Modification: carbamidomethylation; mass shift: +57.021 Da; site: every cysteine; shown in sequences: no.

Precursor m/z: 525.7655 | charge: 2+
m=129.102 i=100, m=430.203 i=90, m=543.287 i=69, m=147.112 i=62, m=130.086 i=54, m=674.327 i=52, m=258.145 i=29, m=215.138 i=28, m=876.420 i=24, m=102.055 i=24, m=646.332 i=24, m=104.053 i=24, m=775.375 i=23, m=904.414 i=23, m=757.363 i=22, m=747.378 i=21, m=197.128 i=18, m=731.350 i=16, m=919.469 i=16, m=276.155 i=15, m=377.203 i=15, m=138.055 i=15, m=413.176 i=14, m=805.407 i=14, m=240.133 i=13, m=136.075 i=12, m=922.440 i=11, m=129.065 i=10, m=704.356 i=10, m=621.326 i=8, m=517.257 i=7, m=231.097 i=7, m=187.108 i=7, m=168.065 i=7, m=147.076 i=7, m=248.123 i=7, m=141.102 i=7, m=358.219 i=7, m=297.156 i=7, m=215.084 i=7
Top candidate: RSADLMTEK
Certainty: almost certain
Mods: none; Monoisotopic mass: 1049.5175 Da; Precursor mass error: -1.0 ppm; Share of listed intensity explained: 76%; Bond coverage: 5 of 8; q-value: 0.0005; Taxon: Bacillus subtilis; Measured neutral mass: 1049.516 Da; Specificity: one end was not made by the enzyme
Peak labels: 102.055 (imm E), 104.053 (imm M), 129.102 (y1-H2O), 130.086 (y1-NH3), 147.112 (y1), 231.097 (internal TE), 258.145 (y2-H2O), 276.155 (y2), 377.203 (y3), 413.176 (b4-NH3), 430.203 (b4), 543.287 (b5), 621.326 (y5), 646.332 (a6), 674.327 (b6), 747.378 (a7), 757.363 (b7-H2O), 775.375 (b7), 876.420 (a8), 904.414 (b8)

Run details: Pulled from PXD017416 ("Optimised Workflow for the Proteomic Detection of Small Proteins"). Source organism: Bacillus subtilis subsp. subtilis str. 168. Experimental condition: strain: 168 trp+; material: cells (intracellular proteins); extract: Lys-C digest; method: Q Exactive, HCD. Ions fragmented via HCD.